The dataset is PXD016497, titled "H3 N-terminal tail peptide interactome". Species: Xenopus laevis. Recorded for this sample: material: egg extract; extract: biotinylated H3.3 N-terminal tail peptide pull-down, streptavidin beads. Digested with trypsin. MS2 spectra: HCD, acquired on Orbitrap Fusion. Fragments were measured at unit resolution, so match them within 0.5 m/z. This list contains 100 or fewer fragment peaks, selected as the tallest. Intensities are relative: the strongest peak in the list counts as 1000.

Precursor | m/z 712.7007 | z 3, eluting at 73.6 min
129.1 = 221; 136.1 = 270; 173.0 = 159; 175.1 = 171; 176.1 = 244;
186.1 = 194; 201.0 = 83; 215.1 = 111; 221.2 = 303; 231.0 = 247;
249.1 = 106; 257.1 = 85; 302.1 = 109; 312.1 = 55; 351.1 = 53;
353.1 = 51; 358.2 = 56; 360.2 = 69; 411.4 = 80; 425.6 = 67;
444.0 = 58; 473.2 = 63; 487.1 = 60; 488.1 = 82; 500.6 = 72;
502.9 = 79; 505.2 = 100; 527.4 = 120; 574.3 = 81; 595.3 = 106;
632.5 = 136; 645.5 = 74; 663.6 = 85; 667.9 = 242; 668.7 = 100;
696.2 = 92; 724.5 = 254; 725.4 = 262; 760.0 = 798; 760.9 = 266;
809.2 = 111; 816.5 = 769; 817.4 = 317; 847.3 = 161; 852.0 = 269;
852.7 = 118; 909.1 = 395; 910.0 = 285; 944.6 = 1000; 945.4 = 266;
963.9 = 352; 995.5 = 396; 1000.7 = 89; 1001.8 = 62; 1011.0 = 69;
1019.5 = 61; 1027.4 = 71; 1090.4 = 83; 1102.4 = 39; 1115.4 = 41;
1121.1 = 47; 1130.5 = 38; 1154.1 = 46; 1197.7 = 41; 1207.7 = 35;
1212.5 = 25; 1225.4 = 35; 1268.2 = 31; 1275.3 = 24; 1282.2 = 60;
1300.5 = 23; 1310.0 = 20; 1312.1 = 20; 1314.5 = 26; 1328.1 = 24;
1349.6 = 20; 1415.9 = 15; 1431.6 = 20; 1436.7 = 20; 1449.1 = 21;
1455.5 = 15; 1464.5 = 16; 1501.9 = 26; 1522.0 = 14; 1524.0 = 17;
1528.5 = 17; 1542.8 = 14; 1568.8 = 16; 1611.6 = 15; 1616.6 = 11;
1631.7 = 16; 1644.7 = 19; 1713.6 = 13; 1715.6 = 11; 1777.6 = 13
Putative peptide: FTANALALAMERDGSSGGVIR [99%]
Mods: none
Calculated mass: 2135.0793 Da
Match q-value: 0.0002
Observed mass: 2135.080 Da
Order not shown by the fragments: M10-R12, D13-I20
Peak assignments:
| m/z | ion |
|---|---|
| 175.1 | y1 |
| 221.2 | a2 |
| 231.0 | b2-H2O |
| 249.1 | b2 |
| 302.1 | b3-H2O |
| 487.1 | b5-H2O |
| 488.1 | b5-NH3 |
| 505.2 | b5 |
| 632.5 | y12²⁺ |
| 645.5 | b12²⁺ |
| 667.9 | y13²⁺ |
| 724.5 | y14²⁺ |
| 760.0 | y15²⁺ |
| 816.5 | y16²⁺ |
| 847.3 | y9 or b17²⁺ |
| 852.0 | y17²⁺ |
| 909.1 | y18²⁺ |
| 944.6 | y19²⁺ |
| 995.5 | y20²⁺ |